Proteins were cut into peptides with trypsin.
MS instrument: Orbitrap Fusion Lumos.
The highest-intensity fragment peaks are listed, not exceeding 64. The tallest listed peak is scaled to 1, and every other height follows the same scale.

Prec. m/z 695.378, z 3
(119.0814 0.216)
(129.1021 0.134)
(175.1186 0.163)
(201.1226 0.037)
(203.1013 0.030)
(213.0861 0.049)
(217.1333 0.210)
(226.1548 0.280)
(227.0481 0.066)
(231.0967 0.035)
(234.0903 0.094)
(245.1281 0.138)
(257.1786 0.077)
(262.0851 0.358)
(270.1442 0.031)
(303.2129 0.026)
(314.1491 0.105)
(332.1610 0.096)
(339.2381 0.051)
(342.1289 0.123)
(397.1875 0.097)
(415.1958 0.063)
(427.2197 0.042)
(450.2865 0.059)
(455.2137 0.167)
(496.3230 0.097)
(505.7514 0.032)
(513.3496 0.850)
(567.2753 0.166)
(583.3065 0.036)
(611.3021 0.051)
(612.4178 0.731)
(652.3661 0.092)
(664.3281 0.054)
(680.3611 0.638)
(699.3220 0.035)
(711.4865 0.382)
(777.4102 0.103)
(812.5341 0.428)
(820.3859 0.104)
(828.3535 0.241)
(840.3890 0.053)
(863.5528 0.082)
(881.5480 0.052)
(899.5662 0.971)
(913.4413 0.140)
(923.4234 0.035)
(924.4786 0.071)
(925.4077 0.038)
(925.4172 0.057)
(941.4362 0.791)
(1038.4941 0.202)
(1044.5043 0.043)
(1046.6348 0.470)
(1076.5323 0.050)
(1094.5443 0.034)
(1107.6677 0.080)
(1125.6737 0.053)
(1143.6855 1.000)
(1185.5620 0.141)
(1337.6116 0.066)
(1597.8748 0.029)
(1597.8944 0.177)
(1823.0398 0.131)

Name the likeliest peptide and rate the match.
TC(+57.02)PKPDELPFSTVVPLKR
Estimated probability: 0.99

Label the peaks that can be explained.
y10 (1143.6855) | y8 (899.5662) | y4 (513.3496) | b8 (941.4362) | y5 (612.4178) | PKPDEL internal (680.3611) | y9 (1046.6348) | y7 (812.5341) | y6 (711.4865) | b2 (262.0851) | PK internal (226.1548) | b7 (828.3535) | PF-CO internal (217.1333) | b9 (1038.4941) | y14 (1597.8944) | PDEL internal (455.2137) | PKPDE internal (567.2753) | y1 (175.1186) | b10 (1185.5620) | a8 (913.4413) | PF internal (245.1281) | y16 (1823.0398) | PDE internal (342.1289) | PFS-H2O internal (314.1491) | y4-NH3 (496.3230) | PFS internal (332.1610) | a2 (234.0903) | y4(2+) (257.1786) | y8(2+) (450.2865) | y10-H2O (1125.6737) | y8-H2O (881.5480) | PLK internal (339.2381) | PD internal (213.0861) | TV internal (201.1226) | b8-H2O (923.4234) | y2 (303.2129)

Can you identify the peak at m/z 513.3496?
At m/z 513.3496 the ion is y4, which denotes the last 4 residues (PLKR), charge 1+.

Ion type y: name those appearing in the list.
y1, y2, y4, y5, y6, y7, y8, y9, y10, y14 and y16.